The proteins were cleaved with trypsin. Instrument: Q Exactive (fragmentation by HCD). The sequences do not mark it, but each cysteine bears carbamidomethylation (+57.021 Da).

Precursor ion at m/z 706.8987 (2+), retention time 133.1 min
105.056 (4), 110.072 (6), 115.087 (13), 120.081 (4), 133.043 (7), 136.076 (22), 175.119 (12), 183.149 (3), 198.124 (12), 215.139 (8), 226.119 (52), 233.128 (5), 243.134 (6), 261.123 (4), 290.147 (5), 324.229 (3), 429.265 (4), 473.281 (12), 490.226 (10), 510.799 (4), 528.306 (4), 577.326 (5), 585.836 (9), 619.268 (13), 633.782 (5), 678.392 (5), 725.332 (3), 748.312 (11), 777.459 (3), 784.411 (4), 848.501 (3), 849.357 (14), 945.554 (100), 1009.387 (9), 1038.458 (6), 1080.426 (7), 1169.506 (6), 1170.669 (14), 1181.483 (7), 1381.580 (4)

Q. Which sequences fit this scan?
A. IEPQPAVNYLLR, almost certain

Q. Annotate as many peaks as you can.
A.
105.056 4 ?
110.072 6 ?
115.087 13 ?
120.081 4 ?
133.043 7 ?
136.076 22 immonium Y
175.119 12 y1
183.149 3 ?
198.124 12 int(PQ-CO)
215.139 8 a2
226.119 52 int(PQ)
233.128 5 ?
243.134 6 b2
261.123 4 ?
290.147 5 ?
324.229 3 ?
429.265 4 ?
473.281 12 y8++
490.226 10 ?
510.799 4 ?
528.306 4 ?
577.326 5 y10-NH3++
585.836 9 y10++
619.268 13 ?
633.782 5 ?
678.392 5 y5
725.332 3 ?
748.312 11 ?
777.459 3 y6
784.411 4 ?
848.501 3 y7
849.357 14 ?
945.554 100 y8
1009.387 9 ?
1038.458 6 ?
1080.426 7 ?
1169.506 6 ?
1170.669 14 y10
1181.483 7 ?
1381.580 4 ?
Likely interfering peptide: YPLLLHSITACTEEAEDR [z=3] - 261.123 = b2, 290.147 = y2, 490.226 = y4, 619.268 = y5, 748.312 = y6, 849.357 = y7, 1009.387 = y8, 1080.426 = y9, 1181.483 = y10